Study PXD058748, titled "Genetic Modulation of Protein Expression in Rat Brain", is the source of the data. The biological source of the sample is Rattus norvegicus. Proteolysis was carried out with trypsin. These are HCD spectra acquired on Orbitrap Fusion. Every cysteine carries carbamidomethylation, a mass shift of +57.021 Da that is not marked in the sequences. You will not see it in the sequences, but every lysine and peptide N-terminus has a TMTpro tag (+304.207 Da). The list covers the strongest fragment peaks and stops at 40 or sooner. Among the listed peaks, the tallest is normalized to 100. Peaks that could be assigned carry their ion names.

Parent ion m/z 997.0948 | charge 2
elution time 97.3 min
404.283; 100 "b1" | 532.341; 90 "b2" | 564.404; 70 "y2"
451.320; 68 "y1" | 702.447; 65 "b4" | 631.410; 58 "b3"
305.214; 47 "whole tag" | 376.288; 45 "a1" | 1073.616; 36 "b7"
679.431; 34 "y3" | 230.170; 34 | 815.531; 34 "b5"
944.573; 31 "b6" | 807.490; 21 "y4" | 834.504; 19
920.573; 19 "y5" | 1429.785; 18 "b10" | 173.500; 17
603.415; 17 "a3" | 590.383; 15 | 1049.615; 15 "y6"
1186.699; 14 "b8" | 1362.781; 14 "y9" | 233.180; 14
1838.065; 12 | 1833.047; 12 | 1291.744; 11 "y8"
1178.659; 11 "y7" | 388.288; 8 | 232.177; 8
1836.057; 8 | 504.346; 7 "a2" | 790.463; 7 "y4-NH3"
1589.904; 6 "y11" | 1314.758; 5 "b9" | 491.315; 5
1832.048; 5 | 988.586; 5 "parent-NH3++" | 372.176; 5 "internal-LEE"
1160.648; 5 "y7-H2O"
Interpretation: VQVALEELQDLK (99%)
PTMs: only the fixed ones; Bonds covered: 11 of 11; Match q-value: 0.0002